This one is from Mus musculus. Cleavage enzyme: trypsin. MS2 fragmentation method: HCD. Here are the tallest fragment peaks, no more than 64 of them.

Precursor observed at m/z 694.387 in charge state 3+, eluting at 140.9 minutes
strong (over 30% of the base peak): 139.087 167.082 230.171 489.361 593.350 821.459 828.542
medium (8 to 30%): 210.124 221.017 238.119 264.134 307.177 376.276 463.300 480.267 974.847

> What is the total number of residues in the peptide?
14 residues in total.

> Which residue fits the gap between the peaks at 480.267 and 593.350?
Gap 113.083: leucine or isoleucine (L/I), residue mass 113.084.

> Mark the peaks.
intact tag at 230.17 | y1 at 376.28 | y6^2 at 463.30 | b2 at 480.27 | y2 at 489.36 | b3 at 593.35 | b5 at 821.46 | y5 at 828.54

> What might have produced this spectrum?
(tmt)-YSLIDPAS(ph)PPELLK(tmt) [firm]

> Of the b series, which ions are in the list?
b2, b3 and b5.